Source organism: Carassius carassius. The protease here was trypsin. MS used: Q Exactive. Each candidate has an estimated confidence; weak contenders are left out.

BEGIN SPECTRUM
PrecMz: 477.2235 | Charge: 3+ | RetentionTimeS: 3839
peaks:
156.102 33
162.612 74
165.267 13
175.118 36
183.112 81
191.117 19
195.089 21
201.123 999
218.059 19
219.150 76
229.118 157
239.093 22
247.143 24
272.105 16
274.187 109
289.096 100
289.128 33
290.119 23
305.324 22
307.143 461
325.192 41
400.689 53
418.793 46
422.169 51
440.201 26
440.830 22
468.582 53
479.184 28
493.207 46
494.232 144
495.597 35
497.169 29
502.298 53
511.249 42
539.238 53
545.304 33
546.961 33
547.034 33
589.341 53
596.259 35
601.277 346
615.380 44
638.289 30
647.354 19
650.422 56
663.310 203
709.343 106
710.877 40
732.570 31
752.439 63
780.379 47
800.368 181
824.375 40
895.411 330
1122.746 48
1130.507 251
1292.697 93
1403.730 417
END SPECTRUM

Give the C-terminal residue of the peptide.
K (lysine).

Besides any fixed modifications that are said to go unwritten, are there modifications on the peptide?
Yes, record carbamidomethylation on C5, deamidation on N11 and carbamidomethylation on C12.

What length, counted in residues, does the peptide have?
Peptide length = 13 residues.

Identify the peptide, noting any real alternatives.
DLAGC[Carbamidomethyl]IHGLAN[Deamidated]C[Carbamidomethyl]K
Match probability: 0.99
Not ruled out: none in contention

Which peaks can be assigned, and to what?
y2 at 307.143 | y3 at 422.169 | y4 at 493.207 | y6 at 663.310 | y7 at 800.368 | y7^2 at 400.689 | y10 at 1130.507 | y11^2 at 601.277 | b2 at 229.118 | b8 at 824.375 | y2-NH3 at 290.119 | a2 at 201.123 | int. HG at 195.089 | int. GC[Carbamidomethyl] at 218.059 | int. AGC[Carbamidomethyl] at 289.096

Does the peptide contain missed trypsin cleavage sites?
The peptide contains none.

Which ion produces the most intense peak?
At m/z 201.123: a2, corresponding to the first 2 residues (DL), charge 1+, minus CO.